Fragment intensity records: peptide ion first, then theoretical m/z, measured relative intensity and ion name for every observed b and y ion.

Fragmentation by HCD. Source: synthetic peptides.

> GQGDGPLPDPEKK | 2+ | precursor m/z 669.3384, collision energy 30
1191.564/3 b12
1152.589/38 y11
1095.568/9 y10
1063.469/6 b11
980.541/48 y9
923.520/26 y8
837.374/17 b9
826.467/6 y7
713.383/78 y6
640.828/3 y12++
625.294/13 b7
616.330/5 y5
576.798/27 y11++
548.288/6 y10++
512.210/2 b6
501.303/100 y4
490.774/17 y9++
462.263/2 y8++
415.157/3 b5
404.250/2 y3
358.136/13 b4
275.208/27 y2
243.109/10 b3
186.087/42 b2
147.113/12 y1

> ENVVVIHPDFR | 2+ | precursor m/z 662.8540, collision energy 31
1081.615/11 y9
1003.521/3 b9
982.547/58 y8
883.478/100 y7
791.441/7 b7
784.410/77 y6
671.326/67 y5
541.298/18 b5
534.267/60 y4
491.777/12 y8++
442.230/40 b4
437.214/6 y3
396.224/6 b7++
392.709/2 y6++
343.161/63 b3
336.167/12 y5++
322.187/82 y2
244.093/69 b2
175.119/17 y1

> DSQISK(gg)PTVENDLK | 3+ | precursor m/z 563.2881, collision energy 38
915.478/100 y8
818.425/24 y7
717.378/29 y6
618.309/35 y5
600.299/7 b10++
579.312/5 y9++
531.241/4 b5
489.267/23 y4
458.243/4 y8++
444.209/8 b4
375.224/10 y3
331.125/16 b3
260.197/33 y2
203.066/16 b2
147.113/24 y1

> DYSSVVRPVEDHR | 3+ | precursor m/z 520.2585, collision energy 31
752.369/5 y6
640.839/100 y11++
597.323/30 y10++
553.807/10 y9++
504.273/13 y8++
502.264/1 b9++
454.738/2 y7++
427.205/1 y3
366.130/3 b3
312.178/44 y2
279.098/14 b2
175.119/7 y1

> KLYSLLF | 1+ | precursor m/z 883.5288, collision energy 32
718.450/91 b6
605.366/100 b5
492.282/30 b4
405.250/34 b3
279.170/21 y2
242.186/14 b2

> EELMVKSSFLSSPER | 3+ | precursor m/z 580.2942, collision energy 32
1137.590/6 y10
1009.495/19 y9
922.463/6 y8
904.444/1 b8
835.431/6 y7
817.412/1 b7
740.895/9 y13++
688.362/29 y6
684.353/6 y12++
618.833/7 y11++
602.285/1 b5
575.278/100 y5
569.299/13 y10++
503.217/3 b4
488.246/25 y4
409.210/10 b7++
401.214/26 y3
372.177/5 b3
304.162/2 y2
259.092/12 b2
201.111/8 y3++
175.119/11 y1

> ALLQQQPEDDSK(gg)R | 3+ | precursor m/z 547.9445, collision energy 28
1216.555/7 y9
1088.497/9 y8
960.438/100 y7
863.385/15 y6
785.895/2 y12++
734.343/58 y5
729.353/43 y11++
682.388/17 b6
672.811/19 y10++
619.316/25 y4
608.781/14 y9++
554.330/10 b5
544.752/5 y8++
504.289/18 y3
480.723/98 y7++
426.271/8 b4
417.257/4 y2
367.675/3 y5++
310.162/2 y4++
298.213/10 b3
252.648/3 y3++
185.128/49 b2
175.119/10 y1